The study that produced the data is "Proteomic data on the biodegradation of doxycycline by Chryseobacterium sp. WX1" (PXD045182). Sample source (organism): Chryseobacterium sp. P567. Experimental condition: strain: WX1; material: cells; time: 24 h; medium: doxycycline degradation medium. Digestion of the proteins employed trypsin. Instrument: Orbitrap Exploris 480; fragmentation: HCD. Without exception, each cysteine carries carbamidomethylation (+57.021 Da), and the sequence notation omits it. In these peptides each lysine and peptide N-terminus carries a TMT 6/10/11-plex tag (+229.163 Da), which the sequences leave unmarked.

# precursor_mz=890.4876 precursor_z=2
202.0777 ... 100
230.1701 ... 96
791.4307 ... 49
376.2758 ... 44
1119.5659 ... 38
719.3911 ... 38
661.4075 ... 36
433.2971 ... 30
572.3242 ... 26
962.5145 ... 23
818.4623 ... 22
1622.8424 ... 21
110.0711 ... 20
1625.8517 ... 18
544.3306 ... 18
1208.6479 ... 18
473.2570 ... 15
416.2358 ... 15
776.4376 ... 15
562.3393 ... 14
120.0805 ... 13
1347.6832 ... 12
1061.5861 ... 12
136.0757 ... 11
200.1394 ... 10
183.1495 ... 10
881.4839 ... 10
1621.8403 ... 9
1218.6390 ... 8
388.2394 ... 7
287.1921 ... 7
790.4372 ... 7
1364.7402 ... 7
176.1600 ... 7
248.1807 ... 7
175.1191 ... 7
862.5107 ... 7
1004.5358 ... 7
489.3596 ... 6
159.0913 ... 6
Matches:
- GEGVFVWDVEGK | 0.99
Modifications: only the fixed ones; Precursor mass error: -0.1 ppm; Cleavages seen: 11 of 11; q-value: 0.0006; Order taken from the database: none
Ions assigned: 120.0805: F immonium, 159.0913: W immonium, 230.1701: intact tag, 287.1921: b1, 376.2758: y1, 388.2394: a2, 416.2358: b2, 433.2971: y2, 473.2570: b3, 544.3306: y3-H2O, 562.3393: y3, 572.3242: b4, 661.4075: y4, 719.3911: b5, 776.4376: y5, 818.4623: b6, 881.4839: p-H2O²⁺, 962.5145: y6, 1004.5358: b7, 1061.5861: y7, 1119.5659: b8, 1208.6479: y8, 1218.6390: b9, 1347.6832: b10, 1364.7402: y10